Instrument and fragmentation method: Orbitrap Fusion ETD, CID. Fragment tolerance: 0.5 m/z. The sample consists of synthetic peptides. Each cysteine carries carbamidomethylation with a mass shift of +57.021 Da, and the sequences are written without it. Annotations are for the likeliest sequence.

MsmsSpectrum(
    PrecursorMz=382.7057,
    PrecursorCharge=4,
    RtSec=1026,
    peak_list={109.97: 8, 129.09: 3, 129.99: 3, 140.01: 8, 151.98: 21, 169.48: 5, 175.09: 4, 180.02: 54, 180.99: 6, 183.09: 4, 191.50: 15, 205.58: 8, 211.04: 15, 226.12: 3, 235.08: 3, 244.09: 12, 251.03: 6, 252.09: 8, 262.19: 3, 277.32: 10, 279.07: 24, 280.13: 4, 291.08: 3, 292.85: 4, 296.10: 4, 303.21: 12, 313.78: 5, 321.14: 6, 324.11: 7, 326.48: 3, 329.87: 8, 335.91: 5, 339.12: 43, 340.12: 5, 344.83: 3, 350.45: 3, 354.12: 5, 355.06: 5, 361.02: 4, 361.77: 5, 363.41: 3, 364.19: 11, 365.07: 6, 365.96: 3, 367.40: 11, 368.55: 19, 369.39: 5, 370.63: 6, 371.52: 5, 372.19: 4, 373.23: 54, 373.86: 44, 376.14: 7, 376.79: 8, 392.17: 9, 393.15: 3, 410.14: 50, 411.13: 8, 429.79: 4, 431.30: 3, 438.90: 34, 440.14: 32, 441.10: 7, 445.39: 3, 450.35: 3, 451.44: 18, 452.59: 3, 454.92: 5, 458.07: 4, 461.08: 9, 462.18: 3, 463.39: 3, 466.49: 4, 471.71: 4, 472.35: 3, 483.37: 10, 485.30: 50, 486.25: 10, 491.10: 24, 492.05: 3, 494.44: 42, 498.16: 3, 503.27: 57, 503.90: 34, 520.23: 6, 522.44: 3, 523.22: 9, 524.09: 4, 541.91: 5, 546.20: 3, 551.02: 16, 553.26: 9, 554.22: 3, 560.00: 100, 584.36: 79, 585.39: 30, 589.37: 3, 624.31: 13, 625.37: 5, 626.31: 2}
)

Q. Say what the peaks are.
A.
ion	m/z
y8^2+	438.90
y9^2+	503.27
y10^2+	560.00
b2	252.09
b3	339.12
b4	410.14
b5	523.22
b13^3+	485.30
b4-H2O	392.17
a6	624.31
b12^3+ or b8^2+	451.44
b4 M+1	411.13
b5 M+1	524.09

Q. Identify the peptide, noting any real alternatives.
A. HNSALEIHKAIHTG
How sure: 99%
Runners-up: none found

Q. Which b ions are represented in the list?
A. b2, b3, b4, b5 and b13.